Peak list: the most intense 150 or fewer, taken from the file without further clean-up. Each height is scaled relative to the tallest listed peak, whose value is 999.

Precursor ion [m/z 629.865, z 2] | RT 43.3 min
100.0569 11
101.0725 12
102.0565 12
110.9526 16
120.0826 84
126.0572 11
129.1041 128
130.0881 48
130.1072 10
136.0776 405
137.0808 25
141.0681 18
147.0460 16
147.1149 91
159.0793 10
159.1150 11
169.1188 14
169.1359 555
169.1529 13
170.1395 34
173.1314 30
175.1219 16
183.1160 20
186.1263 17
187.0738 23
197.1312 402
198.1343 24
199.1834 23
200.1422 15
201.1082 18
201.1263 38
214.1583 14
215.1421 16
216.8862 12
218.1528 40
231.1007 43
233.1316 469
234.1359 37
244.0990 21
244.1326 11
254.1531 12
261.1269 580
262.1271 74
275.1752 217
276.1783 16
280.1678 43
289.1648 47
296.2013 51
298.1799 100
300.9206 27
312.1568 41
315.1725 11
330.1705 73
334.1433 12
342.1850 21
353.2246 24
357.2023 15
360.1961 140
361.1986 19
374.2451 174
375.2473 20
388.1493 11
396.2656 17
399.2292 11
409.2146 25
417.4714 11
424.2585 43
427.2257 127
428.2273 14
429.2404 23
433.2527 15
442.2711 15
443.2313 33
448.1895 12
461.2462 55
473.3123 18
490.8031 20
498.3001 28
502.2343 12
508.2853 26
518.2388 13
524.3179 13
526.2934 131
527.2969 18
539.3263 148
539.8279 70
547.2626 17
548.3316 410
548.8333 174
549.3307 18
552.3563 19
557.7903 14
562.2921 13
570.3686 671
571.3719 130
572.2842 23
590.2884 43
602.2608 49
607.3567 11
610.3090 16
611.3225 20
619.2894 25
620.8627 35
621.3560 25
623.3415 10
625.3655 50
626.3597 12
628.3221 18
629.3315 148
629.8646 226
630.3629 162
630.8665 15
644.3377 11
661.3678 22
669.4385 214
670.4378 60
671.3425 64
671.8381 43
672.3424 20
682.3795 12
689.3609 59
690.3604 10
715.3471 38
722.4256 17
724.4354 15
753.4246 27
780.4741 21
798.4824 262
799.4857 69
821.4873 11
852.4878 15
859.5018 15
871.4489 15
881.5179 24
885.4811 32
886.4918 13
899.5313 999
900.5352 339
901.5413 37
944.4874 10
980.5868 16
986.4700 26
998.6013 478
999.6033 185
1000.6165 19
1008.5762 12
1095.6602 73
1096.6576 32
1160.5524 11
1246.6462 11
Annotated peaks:
  102.0565 imm E
  129.1041 y1-H2O
  130.0881 y1-NH3
  130.1072 y1-H2O isotope
  136.0776 imm Y
  137.0808 imm Y isotope
  147.1149 y1
  169.1359 int. PV-CO
  170.1395 int. PV-CO isotope
  197.1312 int. PV
  198.1343 int. PV isotope
  200.1422 y2-H2O
  201.1263 y2-NH3
  218.1528 y2
  231.1007 int. TE
  233.1316 a2
  234.1359 a2 isotope
  261.1269 b2
  275.1752 y3
  276.1783 y3 isotope
  280.1678 int. PVT-H2O
  296.2013 int. VPV
  298.1799 int. PVT
  312.1568 int. VTE-H2O
  330.1705 int. VTE
  342.1850 b3-H2O
  353.2246 int. PVVG
  360.1961 b3
  361.1986 b3 isotope
  374.2451 y4
  375.2473 y4 isotope
  424.2585 int. PVVGA
  427.2257 int. PVTE
  428.2273 int. PVTE isotope
  429.2404 int. VTEV
  433.2527 a4
  443.2313 b4-H2O
  461.2462 b4
  473.3123 y5
  490.8031 y10-H2O++
  526.2934 int. PVTEV
  527.2969 int. PVTEV isotope
  539.3263 y11-H2O++
  539.8279 y11-H2O++ isotope
  548.3316 y11++
  548.8333 y11++ isotope
  549.3307 y11++ 2nd isotope
  562.2921 a5
  570.3686 y6
  571.3719 y6 isotope
  572.2842 b5-H2O
  590.2884 b5
  620.8627 p-H2O++
  621.3560 p-NH3++
  629.8646 p++
  630.3629 p++ isotope
  630.8665 p++ 2nd isotope
  661.3678 a6
  669.4385 y7
  670.4378 y7 isotope
  671.3425 b6-H2O
  672.3424 b6-H2O isotope
  689.3609 b6
  690.3604 b6 isotope
  780.4741 y8-H2O
  798.4824 y8
  799.4857 y8 isotope
  881.5179 y9-H2O
  885.4811 b8
  886.4918 b8 isotope
  899.5313 y9
  900.5352 y9 isotope
  901.5413 y9 2nd isotope
  980.5868 y10-H2O
  998.6013 y10
  999.6033 y10 isotope
  1095.6602 y11
  1096.6576 y11 isotope
Peptide call: YPVTEVPVVGAK
Confidence: 99%
Elemental formula: C59H95N13O17
Theoretical neutral mass: 1257.6969 Da
Protein match: DNA topoisomerase 4 subunit A (parC, A0AAW8RC34)
Position in protein: 673-684
Measured neutral mass: 1257.715 Da
Stretches of unproven order: none

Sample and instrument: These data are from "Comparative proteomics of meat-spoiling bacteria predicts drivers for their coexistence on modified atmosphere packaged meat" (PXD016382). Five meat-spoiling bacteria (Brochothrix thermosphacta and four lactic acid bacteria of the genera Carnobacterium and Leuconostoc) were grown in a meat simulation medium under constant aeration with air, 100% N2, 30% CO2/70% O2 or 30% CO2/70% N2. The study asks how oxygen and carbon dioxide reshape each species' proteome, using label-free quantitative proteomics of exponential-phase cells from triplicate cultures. Sample details: material: bacterial cells; medium: meat simulation medium; time: exponential growth phase. For digestion, trypsin was used. Acquisition details: instrument Q Exactive HF-X, fragmentation HCD.